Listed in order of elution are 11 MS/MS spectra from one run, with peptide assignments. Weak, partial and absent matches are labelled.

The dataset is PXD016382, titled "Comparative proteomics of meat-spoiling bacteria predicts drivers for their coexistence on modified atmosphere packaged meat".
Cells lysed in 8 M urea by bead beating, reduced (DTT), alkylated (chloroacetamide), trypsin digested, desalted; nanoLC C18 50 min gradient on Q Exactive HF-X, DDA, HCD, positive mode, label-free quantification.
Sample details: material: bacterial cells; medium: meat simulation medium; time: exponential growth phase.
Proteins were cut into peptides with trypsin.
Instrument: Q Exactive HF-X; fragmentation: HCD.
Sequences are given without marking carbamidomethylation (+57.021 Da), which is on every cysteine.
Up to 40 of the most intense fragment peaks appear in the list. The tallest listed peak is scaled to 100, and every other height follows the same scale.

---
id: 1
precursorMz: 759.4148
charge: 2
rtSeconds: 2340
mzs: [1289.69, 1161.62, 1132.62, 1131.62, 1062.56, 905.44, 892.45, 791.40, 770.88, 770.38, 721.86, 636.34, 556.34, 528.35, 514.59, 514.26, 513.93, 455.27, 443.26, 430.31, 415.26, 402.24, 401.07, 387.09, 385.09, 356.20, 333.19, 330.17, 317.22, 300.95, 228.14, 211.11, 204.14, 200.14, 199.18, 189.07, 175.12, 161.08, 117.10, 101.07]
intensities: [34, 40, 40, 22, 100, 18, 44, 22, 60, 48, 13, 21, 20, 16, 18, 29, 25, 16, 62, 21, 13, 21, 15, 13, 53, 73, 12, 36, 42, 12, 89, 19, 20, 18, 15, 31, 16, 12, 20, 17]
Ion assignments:
| m/z | ion |
|---|---|
| 175.12 | y1 |
| 333.19 | y3 |
| 791.40 | y7 |
| 892.45 | y8 |
| 1062.56 | y10 |
| 1161.62 | y11 |
| 1289.69 | y12 |
| 228.14 | b2 |
| 356.20 | b3 |
| 455.27 | b4 |
| 636.34 | y12-H2O^2 |
| 211.11 | b2-NH3 |
| 200.14 | a2 |
| 101.07 | imm Q |
Interpretation: VQQVGLTTEEVASR with an M+1 precursor - 99%
Formula: C63H109N19O24
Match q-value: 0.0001
From protein: Cation-translocating P-type ATPase (RAK27_15410, A0AAW9K943)
Residues: 5-18

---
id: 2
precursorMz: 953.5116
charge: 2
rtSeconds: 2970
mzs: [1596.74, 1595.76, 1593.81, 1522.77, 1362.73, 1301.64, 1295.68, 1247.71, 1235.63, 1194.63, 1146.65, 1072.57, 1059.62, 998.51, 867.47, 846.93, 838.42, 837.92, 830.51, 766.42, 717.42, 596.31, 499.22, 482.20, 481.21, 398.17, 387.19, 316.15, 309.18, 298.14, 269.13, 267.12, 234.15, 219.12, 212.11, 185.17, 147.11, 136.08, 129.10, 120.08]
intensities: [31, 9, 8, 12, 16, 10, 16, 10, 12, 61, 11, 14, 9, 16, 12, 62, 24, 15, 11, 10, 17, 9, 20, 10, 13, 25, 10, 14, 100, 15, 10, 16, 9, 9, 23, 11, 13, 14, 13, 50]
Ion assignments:
| m/z | ion |
|---|---|
| 147.11 | y1 |
| 234.15 | y2 |
| 596.31 | y5 |
| 766.42 | y7 |
| 867.47 | y8 |
| 998.51 | y9 |
| 1194.63 | y11 |
| 1295.68 | y12 |
| 846.93 | y16^2 |
| 129.10 | y1-H2O |
| 837.92 | y16-H2O^2 |
| 838.42 | y16-NH3^2 |
| 185.17 | a2 |
| 269.13 | int PNG |
| 398.17 | int PNGE |
| 499.22 | int PNGET |
| 136.08 | imm Y |
Interpretation: VLPNGETPVMTGIQYASK with an M+1 precursor - 99%
Formula: C84H137N21O27S
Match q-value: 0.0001
From protein: Penicillin-binding transpeptidase domain-containing protein (RAK27_00965, A0AAW9JLF4)
Residues: 243-260

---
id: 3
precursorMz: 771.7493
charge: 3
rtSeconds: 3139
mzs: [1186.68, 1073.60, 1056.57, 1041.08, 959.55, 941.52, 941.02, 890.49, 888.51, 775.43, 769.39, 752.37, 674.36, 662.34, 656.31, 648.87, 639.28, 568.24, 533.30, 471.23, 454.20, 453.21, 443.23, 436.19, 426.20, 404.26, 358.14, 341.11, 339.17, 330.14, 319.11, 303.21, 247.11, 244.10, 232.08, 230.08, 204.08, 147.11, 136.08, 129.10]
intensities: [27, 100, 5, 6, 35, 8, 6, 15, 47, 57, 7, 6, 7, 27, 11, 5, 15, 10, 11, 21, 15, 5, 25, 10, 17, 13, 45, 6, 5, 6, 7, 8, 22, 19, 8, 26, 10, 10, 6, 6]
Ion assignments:
| m/z | ion |
|---|---|
| 890.49 | y17^2 |
| 941.02 | y18^2 |
| 1041.08 | y20^2 |
| 232.08 | b2 |
| 319.11 | b3 |
| 204.08 | a2 |
| 941.52 | y18^2+i |
Interpretation: CASLTPAEQAEKEAAGLTPVIR with an M+1 precursor - 55%

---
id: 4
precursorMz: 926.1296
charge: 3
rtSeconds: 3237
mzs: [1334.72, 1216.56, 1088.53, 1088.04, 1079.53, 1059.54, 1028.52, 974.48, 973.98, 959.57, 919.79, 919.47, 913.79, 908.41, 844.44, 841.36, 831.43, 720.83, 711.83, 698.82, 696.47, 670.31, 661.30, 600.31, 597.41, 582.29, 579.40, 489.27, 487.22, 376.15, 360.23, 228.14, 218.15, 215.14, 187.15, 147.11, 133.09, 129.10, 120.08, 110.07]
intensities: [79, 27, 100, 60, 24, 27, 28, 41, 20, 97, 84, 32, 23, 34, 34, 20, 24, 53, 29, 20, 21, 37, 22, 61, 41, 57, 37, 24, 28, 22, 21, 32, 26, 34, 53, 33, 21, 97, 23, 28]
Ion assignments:
| m/z | ion |
|---|---|
| 147.11 | y1 |
| 218.15 | y2 |
| 360.23 | y4 |
| 489.27 | y5 |
| 959.57 | y9 |
| 1334.72 | y12 |
| 1088.04 | y19^2 |
| 487.22 | b5 |
| 600.31 | b6 |
| 670.31 | b12^2 |
| 720.83 | b13^2 |
| 908.41 | b16^2 |
| 129.10 | y1-H2O |
| 1079.53 | y19-NH3^2 |
| 582.29 | b6-H2O |
| 661.30 | b12-H2O^2 |
| 711.83 | b13-H2O^2 |
| 919.79 | parent-NH3^3 |
| 376.15 | int PYD |
| 110.07 | imm H |
| 120.08 | imm F |
| 1088.53 | y19^2+i |
Interpretation: EDGGKLPEFDHNTPYDPLFIEAAAK with an M+2 precursor - 90%
Formula: C126H184N30O41
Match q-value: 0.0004
From protein: Foldase protein PrsA (prsA, A0AAW9K647)
Residues: 180-204

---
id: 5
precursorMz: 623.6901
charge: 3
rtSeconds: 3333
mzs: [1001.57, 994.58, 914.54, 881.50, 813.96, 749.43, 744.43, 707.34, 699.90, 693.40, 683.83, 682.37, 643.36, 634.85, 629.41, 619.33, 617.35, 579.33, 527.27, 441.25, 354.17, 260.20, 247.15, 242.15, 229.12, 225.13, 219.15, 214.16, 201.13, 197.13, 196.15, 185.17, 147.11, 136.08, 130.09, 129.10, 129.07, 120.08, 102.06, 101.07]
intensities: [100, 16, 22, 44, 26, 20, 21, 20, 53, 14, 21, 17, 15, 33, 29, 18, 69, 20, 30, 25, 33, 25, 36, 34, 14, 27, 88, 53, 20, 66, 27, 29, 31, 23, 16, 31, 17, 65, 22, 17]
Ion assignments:
| m/z | ion |
|---|---|
| 147.11 | y1 |
| 260.20 | y2 |
| 744.43 | y6 |
| 881.50 | y7 |
| 441.25 | y7^2 |
| 994.58 | y8 |
| 579.33 | y9^2 |
| 643.36 | y10^2 |
| 699.90 | y11^2 |
| 749.43 | y12^2 |
| 813.96 | y13^2 |
| 242.15 | b2 |
| 129.10 | y1-H2O |
| 130.09 | y1-NH3 |
| 634.85 | y10-NH3^2 |
| 225.13 | b2-NH3 |
| 354.17 | b3-NH3 |
| 693.40 | b6-H2O |
| 682.37 | b11-H2O^2 |
| 101.07 | a1 |
| 214.16 | a2 |
| 617.35 | parent-H2O^3 |
| 201.13 | int EV-CO |
| 229.12 | int EV |
| 102.06 | imm E |
| 136.08 | imm Y |
Interpretation: QIEVLQYIHEQVQLK with an M+1 precursor - 99%
Formula: C85H138N22O25
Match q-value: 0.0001

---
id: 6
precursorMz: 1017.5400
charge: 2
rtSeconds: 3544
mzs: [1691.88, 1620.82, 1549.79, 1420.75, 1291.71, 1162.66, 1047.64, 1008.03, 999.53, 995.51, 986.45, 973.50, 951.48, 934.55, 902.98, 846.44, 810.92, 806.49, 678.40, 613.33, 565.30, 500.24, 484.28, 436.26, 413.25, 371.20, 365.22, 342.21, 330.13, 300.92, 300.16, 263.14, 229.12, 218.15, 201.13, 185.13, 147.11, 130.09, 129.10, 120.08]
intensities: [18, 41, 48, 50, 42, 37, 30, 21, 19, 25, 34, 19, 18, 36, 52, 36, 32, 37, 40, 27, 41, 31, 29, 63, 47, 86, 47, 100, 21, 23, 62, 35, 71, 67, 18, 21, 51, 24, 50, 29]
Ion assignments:
| m/z | ion |
|---|---|
| 147.11 | y1 |
| 218.15 | y2 |
| 365.22 | y3 |
| 436.26 | y4 |
| 565.30 | y5 |
| 678.40 | y6 |
| 806.49 | y7 |
| 934.55 | y8 |
| 1047.64 | y9 |
| 1162.66 | y10 |
| 1291.71 | y11 |
| 1420.75 | y12 |
| 1549.79 | y13 |
| 1620.82 | y14 |
| 810.92 | y14^2 |
| 1691.88 | y15 |
| 846.44 | y15^2 |
| 902.98 | y16^2 |
| 229.12 | b2 |
| 342.21 | b3 |
| 413.25 | b4 |
| 484.28 | b5 |
| 613.33 | b6 |
| 986.45 | b9 |
| 129.10 | y1-H2O |
| 130.09 | y1-NH3 |
| 201.13 | a2 |
| 1008.03 | parent-H2O^2 |
| 185.13 | int LA |
| 300.16 | int DLA |
| 330.13 | int AEE |
| 371.20 | int DLAA |
| 120.08 | imm F |
Interpretation: IDLAAEEEDIQKLEAFAK with an M+1 precursor - 99%
Formula: C90H145N21O32
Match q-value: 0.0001
From protein: Flavodoxin (RAK27_08245, A0AAW9K1B0)
Residues: 123-140

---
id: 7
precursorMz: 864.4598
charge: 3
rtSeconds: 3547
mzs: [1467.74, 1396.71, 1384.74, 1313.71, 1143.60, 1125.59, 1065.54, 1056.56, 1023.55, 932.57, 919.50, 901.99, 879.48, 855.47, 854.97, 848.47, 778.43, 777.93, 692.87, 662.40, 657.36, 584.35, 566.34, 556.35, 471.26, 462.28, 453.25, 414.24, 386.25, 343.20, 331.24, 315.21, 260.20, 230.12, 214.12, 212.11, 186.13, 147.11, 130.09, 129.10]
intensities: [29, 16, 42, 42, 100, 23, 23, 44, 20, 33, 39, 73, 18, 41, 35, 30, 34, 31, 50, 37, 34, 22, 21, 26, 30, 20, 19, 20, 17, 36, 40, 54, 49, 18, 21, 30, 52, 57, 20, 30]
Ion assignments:
| m/z | ion |
|---|---|
| 932.57 | y8 |
| 901.99 | y16^2 |
| 1023.55 | y19^2 |
| 1125.59 | y21^2 |
| 214.12 | b2 |
| 186.13 | a2 |
Interpretation: NVQGFGSVPEN(+0.98)GKTGWPTIYGLIR - 50%

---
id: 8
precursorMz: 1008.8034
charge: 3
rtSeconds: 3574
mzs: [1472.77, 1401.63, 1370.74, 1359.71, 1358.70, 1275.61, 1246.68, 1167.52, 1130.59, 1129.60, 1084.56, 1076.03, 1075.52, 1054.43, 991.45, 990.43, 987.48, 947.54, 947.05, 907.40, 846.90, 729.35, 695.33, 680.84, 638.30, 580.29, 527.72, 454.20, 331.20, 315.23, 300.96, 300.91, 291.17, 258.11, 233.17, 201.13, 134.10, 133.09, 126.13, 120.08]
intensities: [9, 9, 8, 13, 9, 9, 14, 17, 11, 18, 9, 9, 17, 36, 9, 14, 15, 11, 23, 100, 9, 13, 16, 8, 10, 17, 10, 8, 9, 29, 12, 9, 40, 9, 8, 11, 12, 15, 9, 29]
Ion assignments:
| m/z | ion |
|---|---|
| 580.29 | y5 |
| 907.40 | y8 |
| 454.20 | y8^2 |
| 1054.43 | y9 |
| 527.72 | y9^2 |
| 1167.52 | y10 |
| 1401.63 | y12 |
| 201.13 | b2 |
| 638.30 | b13^2 |
| 729.35 | b15-H2O^2 |
| 846.90 | b17-NH3^2 |
| 120.08 | imm F |
Interpretation: LSGGGAVYHDFGNLSFSFIM(+15.99)PDDGNSFR with an M+1 precursor - 85%
Formula: C135H191N35O43S
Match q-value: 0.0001

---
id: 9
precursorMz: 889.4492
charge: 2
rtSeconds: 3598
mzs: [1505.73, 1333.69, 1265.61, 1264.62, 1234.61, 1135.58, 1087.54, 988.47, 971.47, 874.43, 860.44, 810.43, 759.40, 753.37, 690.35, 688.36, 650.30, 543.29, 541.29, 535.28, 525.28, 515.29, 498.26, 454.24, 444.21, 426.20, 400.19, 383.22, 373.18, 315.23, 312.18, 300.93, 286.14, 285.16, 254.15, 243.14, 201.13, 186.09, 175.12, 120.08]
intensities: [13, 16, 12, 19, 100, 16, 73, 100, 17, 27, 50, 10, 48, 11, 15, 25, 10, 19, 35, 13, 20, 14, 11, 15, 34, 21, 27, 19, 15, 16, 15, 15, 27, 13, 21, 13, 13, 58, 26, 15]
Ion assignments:
| m/z | ion |
|---|---|
| 535.28 | y4 |
| 650.30 | y5 |
| 860.44 | y7 |
| 1135.58 | y9 |
| 1264.62 | y10 |
| 186.09 | b2 |
| 285.16 | b3 |
| 400.19 | b4 |
| 971.47 | y8-NH3 |
| 454.24 | int QPID |
| 120.08 | imm F |
Interpretation: ANVDIEFQPIDWAMK with an M+1 precursor - 99%
Formula: C81H121N19O24S
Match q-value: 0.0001
From protein: Amino acid ABC transporter substrate-binding protein (RAK27_16345, A0AAW9JY36)
Residues: 69-83

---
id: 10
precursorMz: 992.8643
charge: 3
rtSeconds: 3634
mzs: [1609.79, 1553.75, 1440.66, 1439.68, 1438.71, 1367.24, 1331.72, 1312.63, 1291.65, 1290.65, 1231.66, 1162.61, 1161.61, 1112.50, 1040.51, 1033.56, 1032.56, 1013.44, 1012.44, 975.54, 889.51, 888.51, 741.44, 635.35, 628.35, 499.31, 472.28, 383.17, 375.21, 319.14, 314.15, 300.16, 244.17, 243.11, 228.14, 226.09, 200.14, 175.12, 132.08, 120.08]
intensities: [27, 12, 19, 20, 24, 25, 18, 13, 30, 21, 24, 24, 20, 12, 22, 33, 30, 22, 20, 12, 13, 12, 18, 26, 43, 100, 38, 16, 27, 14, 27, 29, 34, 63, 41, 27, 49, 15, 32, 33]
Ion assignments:
| m/z | ion |
|---|---|
| 472.28 | y4 |
| 635.35 | y5 |
| 243.11 | b2 |
| 314.15 | b3 |
| 226.09 | b2-NH3 |
| 383.17 | b4-H2O |
| 1161.61 | b21-H2O^2 |
| 1291.65 | b23-H2O^2 |
Interpretation: NQASISELIISEDKQLNLDIDYPVEK with an M+2 precursor - 55%

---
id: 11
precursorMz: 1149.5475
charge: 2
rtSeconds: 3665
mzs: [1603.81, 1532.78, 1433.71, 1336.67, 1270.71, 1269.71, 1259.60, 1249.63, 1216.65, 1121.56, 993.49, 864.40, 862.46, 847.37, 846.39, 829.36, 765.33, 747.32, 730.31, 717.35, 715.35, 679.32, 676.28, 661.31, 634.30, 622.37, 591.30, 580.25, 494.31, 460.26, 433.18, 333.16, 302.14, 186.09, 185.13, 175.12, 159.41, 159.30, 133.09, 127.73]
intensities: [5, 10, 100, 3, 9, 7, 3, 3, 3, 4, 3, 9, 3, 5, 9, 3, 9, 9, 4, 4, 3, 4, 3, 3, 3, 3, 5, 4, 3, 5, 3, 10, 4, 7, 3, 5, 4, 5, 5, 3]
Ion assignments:
| m/z | ion |
|---|---|
| 175.12 | y1 |
| 460.26 | y4 |
| 591.30 | y5 |
| 862.46 | y8 |
| 993.49 | y9 |
| 1121.56 | y11 |
| 1249.63 | y13 |
| 1433.71 | y15 |
| 1532.78 | y16 |
| 1603.81 | y17 |
| 186.09 | b2 |
| 333.16 | b3 |
| 765.33 | b7 |
| 864.40 | b8 |
| 676.28 | b6-H2O |
| 747.32 | b7-H2O |
| 846.39 | b8-H2O |
| 847.37 | b8-NH3 |
| 185.13 | int AI |
| 302.14 | int TEA |
| 433.18 | int MTEA |
Interpretation: GQFMTEAVPSGAGAMSAIMGLDR with an M+1 precursor - 90%
Formula: C96H157N27O32S3
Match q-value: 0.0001
From protein: Malonyl CoA-acyl carrier protein transacylase (fabD, A0AAW9K019)
Residues: 115-137